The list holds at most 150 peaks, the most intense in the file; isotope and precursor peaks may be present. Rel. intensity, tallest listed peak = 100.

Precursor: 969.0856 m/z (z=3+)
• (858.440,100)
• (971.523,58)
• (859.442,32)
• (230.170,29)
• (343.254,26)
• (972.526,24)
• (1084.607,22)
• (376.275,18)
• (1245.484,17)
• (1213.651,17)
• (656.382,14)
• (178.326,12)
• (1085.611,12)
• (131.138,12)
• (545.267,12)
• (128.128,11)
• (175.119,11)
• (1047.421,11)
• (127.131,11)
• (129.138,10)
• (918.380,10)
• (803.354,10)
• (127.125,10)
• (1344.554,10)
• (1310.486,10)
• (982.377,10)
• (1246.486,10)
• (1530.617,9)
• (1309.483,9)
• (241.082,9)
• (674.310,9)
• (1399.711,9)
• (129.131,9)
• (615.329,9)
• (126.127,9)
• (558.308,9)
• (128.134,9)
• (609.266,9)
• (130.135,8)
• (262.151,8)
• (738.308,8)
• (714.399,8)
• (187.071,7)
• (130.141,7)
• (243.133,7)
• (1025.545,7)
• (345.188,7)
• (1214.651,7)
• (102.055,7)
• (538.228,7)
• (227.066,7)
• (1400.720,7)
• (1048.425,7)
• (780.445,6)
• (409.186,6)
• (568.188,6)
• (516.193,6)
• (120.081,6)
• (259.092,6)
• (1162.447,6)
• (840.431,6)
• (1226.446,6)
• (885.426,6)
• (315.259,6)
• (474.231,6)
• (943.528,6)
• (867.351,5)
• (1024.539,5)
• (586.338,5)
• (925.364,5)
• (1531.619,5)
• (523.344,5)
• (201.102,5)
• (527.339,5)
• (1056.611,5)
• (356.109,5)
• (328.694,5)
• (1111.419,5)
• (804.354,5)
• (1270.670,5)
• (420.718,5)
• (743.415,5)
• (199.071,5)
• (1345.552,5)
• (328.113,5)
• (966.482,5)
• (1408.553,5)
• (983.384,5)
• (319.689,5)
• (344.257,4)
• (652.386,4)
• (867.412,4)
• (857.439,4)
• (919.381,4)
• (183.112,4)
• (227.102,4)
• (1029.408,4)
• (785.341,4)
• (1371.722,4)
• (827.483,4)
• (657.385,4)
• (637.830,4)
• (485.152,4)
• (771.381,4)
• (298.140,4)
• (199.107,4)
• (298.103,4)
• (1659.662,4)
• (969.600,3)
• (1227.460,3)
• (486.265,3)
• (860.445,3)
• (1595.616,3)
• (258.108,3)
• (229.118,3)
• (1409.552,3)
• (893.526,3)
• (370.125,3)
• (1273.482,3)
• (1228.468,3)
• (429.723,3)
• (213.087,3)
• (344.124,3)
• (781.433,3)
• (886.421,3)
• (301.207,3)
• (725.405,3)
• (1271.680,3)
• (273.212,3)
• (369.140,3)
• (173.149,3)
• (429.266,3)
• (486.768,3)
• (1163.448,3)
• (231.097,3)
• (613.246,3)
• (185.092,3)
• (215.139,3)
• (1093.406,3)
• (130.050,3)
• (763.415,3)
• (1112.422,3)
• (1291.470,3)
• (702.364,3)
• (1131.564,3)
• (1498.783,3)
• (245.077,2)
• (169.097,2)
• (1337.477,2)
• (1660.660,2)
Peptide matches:
- (tmt)-LPSESDLLEGEVT(ph)DEDEEAEM(ox)SR	0.99
PTMs: a TMT 6/10/11-plex tag on the N-terminus, phosphorylation on T13 and oxidation on M21; Elemental formula: C112[13C]4H187N27[15N]O54PS; Precursor error: +1.4 ppm; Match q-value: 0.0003; Protein's organism: Mus musculus; Neutral mass: 2904.235 Da
Peaks accounted for:
  858.440 b6
  971.523 b7
  859.442 b6 iso1
  230.170 tag ion
  343.254 b1
  972.526 b7 iso1
  1084.607 b8
  1213.651 b9
  656.382 b4
  1085.611 b8 iso1
  131.138 tag reporter
  545.267 y5-CH4SO
  128.128 tag reporter
  175.119 y1
  1047.421 y9-CH4SO
  127.131 tag reporter
  129.138 tag reporter
  918.380 y8-CH4SO
  803.354 y7-CH4SO
  127.125 tag reporter
  1310.486 y11-H3PO4 iso1
  982.377 y8
  1309.483 y11-H3PO4
  241.082 int(EE-H2O)
  674.310 y6-CH4SO
  1399.711 b11
  129.131 tag reporter
  126.127 tag reporter
  128.134 tag reporter
  609.266 y5
  130.135 tag reporter
  262.151 y2
  738.308 y6
  187.071 int(EG)
  130.141 tag reporter
  243.133 int(LE)
  345.188 y3-CH4SO
  1214.651 b9 iso1
  102.055 Imm-E
  538.228 y4
  227.066 int(DE-H2O)
  1400.720 b11 iso1
  1048.425 y9-CH4SO iso1
  409.186 y3
  516.193 int(PSESD)
  259.092 int(EE)
  1162.447 y10-CH4SO
  840.431 b6-H2O
  1226.446 y10
  315.259 a1
  474.231 y4-CH4SO
  943.528 a7
  867.351 y7
  527.339 b3
  1056.611 a8
  1111.419 y9
  804.354 y7-CH4SO iso1
  1270.670 b10
  743.415 b5
  1408.553 y12-H3PO4
  983.384 y8 iso1
  344.257 b1 iso1
  919.381 y8-CH4SO iso1
  1371.722 a11
  657.385 b4 iso1
  1227.460 y10 iso1
  860.445 b6 iso2
  229.118 int(DL)
  1409.552 y12-H3PO4 iso1
  1273.482 y22-NH3++
  1228.468 y10 iso2
  725.405 b5-H2O
  1271.680 b10 iso1
  1163.448 y10-CH4SO iso1
  231.097 int(EE-CO)
  185.092 int(PS)
  215.139 int(LE-CO)
  1093.406 y9-H2O
  1112.422 y9 iso1
  1498.783 b12
  245.077 int(DE)

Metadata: Taxonomy: Mus musculus. Sample details: strain: C57BL/6J; material: quadriceps muscle; extract: TiO2 phosphopeptide enrichment (acetyl-lysine flow-through); sex: female; mixed groups: young, aged, aged + Corylin, pooled reference. Digestion protease: trypsin. Source instrument: Orbitrap Fusion Lumos.